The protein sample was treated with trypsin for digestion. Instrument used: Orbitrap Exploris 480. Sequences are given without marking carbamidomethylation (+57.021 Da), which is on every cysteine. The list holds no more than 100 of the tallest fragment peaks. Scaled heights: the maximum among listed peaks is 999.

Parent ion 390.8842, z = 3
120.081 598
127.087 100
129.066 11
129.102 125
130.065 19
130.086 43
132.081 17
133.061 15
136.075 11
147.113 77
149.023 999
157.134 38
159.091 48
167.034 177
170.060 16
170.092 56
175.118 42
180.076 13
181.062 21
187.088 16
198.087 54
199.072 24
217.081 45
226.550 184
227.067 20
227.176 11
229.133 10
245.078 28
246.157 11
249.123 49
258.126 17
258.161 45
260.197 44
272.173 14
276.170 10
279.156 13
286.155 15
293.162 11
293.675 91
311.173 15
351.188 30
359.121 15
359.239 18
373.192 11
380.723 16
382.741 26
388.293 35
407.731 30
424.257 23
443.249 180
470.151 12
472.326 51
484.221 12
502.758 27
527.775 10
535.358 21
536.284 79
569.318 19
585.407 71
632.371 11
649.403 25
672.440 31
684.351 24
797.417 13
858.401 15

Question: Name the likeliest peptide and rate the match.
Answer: VWALDTGRPR - firm, 99%

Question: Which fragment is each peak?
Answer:
175.118: y(1)
272.173: y(2)
293.675: y(5)^2
351.188: y(6)^2
407.731: y(7)^2
443.249: y(8)^2
536.284: y(9)^2
286.155: b(2)
569.318: y(5)-17
527.775: y(9)-17^2
258.161: a(2)
159.091: Imm-W